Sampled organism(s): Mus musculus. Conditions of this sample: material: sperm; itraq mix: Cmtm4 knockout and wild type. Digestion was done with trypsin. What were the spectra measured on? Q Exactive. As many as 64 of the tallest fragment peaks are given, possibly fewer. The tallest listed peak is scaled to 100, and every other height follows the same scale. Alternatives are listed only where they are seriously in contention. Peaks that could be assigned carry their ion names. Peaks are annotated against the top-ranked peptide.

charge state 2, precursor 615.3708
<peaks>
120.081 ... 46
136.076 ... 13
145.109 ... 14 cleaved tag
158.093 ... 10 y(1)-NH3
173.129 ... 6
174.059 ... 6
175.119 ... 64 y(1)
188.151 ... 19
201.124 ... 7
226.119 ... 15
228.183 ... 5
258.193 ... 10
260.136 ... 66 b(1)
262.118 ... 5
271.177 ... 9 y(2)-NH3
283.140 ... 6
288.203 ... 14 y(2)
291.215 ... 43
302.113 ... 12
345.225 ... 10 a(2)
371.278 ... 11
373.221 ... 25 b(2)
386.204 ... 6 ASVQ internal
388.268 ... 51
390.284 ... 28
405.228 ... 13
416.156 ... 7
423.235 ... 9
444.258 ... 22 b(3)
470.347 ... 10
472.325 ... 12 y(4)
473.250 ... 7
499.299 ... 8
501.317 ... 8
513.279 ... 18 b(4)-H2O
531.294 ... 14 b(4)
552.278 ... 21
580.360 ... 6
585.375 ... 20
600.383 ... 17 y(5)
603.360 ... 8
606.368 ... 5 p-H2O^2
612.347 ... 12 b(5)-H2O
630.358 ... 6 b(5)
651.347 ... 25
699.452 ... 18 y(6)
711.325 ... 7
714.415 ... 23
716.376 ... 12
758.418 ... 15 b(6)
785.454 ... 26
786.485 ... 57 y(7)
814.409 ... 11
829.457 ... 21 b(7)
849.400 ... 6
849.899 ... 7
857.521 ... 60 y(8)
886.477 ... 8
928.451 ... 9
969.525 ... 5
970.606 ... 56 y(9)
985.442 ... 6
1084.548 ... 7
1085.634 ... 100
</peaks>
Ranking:
- [iTRAQ4plex]-DLASVQALLR - very strong
Calculated monoisotopic mass: 1228.7261 Da; Error: +0.8 ppm; Share of listed intensity explained: 46%; Bond coverage: 9 of 9; Organism: Mus musculus